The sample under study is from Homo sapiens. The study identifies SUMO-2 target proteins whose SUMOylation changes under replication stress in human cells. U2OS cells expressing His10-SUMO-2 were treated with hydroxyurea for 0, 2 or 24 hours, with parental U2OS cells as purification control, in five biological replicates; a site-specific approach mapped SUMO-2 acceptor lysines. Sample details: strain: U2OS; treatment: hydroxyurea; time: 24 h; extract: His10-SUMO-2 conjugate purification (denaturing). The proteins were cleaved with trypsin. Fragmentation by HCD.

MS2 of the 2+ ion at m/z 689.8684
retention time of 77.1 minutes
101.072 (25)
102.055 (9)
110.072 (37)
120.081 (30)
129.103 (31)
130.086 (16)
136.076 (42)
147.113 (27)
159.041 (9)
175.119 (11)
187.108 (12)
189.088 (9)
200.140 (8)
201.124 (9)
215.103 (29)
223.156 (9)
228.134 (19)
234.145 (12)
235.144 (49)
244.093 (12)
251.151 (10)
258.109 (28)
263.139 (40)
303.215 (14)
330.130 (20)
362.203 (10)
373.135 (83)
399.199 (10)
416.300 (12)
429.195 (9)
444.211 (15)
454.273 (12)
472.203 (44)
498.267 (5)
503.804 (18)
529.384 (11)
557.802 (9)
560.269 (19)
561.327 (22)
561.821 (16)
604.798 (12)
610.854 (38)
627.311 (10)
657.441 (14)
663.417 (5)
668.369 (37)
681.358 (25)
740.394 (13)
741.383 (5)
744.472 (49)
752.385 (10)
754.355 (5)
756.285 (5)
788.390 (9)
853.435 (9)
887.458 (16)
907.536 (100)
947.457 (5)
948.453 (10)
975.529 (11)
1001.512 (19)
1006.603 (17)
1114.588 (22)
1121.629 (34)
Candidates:
1) (+43.01)-DVDVYSQILRK [99%]
Modifications: carbamylation on the N-terminus
Calculated monoisotopic mass: 1377.7252 Da
Intensity explained: 63%
From protein: Nuclear pore complex protein Nup85 (NUP85, Q9BW27)
Species: Homo sapiens
Assigned peaks: 101.072 Q immonium, 129.103 y1-H2O, 130.086 y1-NH3, 136.076 Y immonium, 147.113 y1, 159.041 b1, 187.108 int VD-CO, 215.103 int VD, 235.144 int VY-CO, 258.109 b2, 263.139 int VY, 303.215 y2, 373.135 b3, 416.300 y3, 444.211 a4, 454.273 y7++, 472.203 b4, 503.804 y8++, 529.384 y4, 561.327 y9++, 610.854 y10++, 657.441 y5, 681.358 prec-NH3++, 744.472 y6, 907.536 y7, 1006.603 y8, 1121.629 y9